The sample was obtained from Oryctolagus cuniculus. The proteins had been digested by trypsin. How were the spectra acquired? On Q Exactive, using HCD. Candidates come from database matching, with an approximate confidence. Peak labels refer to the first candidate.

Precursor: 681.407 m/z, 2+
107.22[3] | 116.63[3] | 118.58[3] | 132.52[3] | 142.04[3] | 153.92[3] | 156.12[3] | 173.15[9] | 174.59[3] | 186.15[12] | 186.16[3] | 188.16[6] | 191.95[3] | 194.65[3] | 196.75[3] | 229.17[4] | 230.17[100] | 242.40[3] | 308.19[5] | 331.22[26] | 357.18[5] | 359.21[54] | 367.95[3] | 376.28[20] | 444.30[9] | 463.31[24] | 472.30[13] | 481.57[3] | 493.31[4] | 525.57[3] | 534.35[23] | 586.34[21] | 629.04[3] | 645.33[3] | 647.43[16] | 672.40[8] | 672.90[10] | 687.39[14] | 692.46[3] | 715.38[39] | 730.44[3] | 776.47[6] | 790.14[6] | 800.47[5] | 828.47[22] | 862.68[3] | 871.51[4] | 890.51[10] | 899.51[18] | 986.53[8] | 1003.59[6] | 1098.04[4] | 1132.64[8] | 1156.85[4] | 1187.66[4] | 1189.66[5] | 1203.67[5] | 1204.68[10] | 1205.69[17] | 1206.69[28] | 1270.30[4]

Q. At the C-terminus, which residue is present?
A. K (lysine).

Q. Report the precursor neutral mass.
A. Using (m/z − 1.00728) × 2, the mass is 1360.799 Da.

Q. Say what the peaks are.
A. 376.28 (y1 +K(+229.16)) | 463.31 (y2 +S) | 534.35 (y3 +A) | 647.43 (y4 +L) | 776.47 (y5 +E) | 890.51 (y6 +N) | 1003.59 (y7 +L) | 359.21 (b1 +(+229.16)-E) | 472.30 (b2 +L) | 586.34 (b3 +N) | 715.38 (b4 +E) | 828.47 (b5 +L) | 899.51 (b6 +A) | 986.53 (b7 +S) | 331.22 (a1) | 444.30 (a2) | 687.39 (a4) | 800.47 (a5) | 871.51 (a6) | 672.40 (p-H2O^2) | 672.90 (p-NH3^2) | 357.18 (internal LNE) | 230.17 (tag ion)

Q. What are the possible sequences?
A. (+229.16)-ELNELASK(+229.16), near certain

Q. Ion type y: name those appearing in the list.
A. y1, y2, y3, y4, y5, y6 and y7.

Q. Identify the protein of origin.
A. Complement C2 (C2, G1SS66), residues 421 to 428.

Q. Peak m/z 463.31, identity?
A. m/z 463.31 is due to y2, that is, the last 2 residues (SK), charge 1+.

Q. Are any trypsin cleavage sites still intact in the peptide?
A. Missed cleavages: none.